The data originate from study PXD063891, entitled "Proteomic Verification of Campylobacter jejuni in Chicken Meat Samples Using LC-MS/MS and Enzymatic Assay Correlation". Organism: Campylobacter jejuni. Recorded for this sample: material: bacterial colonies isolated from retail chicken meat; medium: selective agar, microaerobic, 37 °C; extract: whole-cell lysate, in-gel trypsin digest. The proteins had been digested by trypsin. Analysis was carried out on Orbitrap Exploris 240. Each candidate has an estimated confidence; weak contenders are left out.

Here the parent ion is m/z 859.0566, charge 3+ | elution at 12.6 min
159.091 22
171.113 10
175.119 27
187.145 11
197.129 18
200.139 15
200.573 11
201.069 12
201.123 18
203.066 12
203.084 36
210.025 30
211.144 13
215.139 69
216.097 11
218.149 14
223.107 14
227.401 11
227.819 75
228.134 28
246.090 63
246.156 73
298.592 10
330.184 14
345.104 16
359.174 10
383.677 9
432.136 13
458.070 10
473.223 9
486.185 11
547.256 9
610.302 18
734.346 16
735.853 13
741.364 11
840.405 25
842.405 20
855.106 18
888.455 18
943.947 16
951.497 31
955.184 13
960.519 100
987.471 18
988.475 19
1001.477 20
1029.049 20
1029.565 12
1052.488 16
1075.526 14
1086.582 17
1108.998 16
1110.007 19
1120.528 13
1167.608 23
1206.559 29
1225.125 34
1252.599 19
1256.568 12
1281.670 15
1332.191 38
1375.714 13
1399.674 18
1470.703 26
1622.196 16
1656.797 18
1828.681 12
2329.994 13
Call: MNIDTDTQWAFWDGVREYEAK
Assignment confidence: 90%
Order not fixed by the main ion series: M1-N2, D4-Q8, W12-D13, G14-E19, A20-K21
Ions assigned: b2 at 246.09, y8 at 951.50, y12 at 1470.70, immonium W at 159.09, y10 at 1252.60, y13 at 1656.80, y2-NH3 at 201.12, y11 at 1399.67, y18²⁺ at 1109.00, y2-H2O at 200.14, y2 at 218.15, y12²⁺ at 735.85, b3 at 359.17